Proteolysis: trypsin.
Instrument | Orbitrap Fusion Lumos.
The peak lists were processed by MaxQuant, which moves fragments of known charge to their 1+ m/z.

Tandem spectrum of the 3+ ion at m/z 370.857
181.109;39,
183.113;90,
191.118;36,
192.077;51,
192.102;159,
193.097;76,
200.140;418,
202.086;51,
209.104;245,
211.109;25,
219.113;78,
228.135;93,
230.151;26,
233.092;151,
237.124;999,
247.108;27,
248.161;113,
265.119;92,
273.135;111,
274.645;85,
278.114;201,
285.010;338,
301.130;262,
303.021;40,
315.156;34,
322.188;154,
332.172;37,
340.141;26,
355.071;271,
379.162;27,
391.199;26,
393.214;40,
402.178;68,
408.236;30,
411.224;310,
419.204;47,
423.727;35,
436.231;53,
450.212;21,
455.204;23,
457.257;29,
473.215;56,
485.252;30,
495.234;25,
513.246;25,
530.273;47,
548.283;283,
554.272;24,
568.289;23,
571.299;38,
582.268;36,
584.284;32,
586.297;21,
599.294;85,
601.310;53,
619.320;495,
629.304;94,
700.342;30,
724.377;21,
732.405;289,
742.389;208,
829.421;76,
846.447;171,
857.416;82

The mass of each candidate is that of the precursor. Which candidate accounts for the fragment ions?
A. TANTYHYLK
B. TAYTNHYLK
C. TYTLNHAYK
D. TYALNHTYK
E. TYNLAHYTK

(E)
Count of matched b and y ions: 0 for A, 0 for B, 3 for C, 7 for D and 11 for E.

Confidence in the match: 99%
Peak labels: {"237.12": "a2", "619.32": "y5", "200.14": "int. NL-CO", "411.22": "y3", "732.41": "y6", "548.28": "y4", "301.13": "int. HY", "209.10": "int. AH", "278.11": "int. YN", "846.45": "y7", "322.19": "int. LAH", "248.16": "y2", "273.14": "int. HY-CO", "228.14": "int. NL", "265.12": "b2", "274.65": "y4^2", "829.42": "y7-NH3", "402.18": "int. HYT", "473.22": "int. AHYT", "436.23": "int. NLAH", "601.31": "y5-H2O", "530.27": "y4-H2O", "393.21": "y3-H2O", "181.11": "int. AH-CO", "423.73": "y7^2", "485.25": "int. LAHY", "700.34": "b6", "247.11": "b2-H2O", "379.16": "b3", "391.20": "int. YNL", "230.15": "y2-H2O"}